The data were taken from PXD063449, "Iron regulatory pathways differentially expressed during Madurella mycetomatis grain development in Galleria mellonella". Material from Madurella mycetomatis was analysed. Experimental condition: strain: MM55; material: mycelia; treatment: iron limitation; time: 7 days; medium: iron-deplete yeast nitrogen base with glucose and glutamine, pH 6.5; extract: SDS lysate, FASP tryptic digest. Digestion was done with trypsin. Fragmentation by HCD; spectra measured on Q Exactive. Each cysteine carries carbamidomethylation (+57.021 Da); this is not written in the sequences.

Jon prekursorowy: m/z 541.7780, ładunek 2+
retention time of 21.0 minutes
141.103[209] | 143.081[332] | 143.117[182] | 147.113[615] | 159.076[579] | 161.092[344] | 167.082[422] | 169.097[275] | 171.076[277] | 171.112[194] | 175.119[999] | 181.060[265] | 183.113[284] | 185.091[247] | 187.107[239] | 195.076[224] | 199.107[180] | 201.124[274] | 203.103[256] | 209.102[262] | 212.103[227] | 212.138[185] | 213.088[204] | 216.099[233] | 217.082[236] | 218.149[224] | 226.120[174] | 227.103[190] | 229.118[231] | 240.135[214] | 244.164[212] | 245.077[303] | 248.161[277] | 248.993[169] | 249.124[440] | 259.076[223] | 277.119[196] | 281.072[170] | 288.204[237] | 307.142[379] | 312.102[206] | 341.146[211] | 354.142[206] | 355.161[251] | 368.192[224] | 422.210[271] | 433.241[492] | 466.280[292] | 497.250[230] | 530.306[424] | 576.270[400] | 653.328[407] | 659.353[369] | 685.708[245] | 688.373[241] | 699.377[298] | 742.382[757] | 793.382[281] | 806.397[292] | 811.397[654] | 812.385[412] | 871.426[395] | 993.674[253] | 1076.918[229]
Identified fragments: y1 at 147.113; b2 at 159.076; a3 at 244.164; y2 at 248.161; y4 at 433.241; y6 at 653.328; y8-H2O at 793.382; y8 at 811.397
Best match: TGLGTGYGQTK
Chance of being right: 99%
Close rivals: none close
Formula: C46H75N13O17
Bonds covered: 6 of 10
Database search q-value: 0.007
From protein: Alpha-aminoadipate reductase (MMYC01_203516, A0A175W7A4)
Protein positions: 924-934
Species: Madurella mycetomatis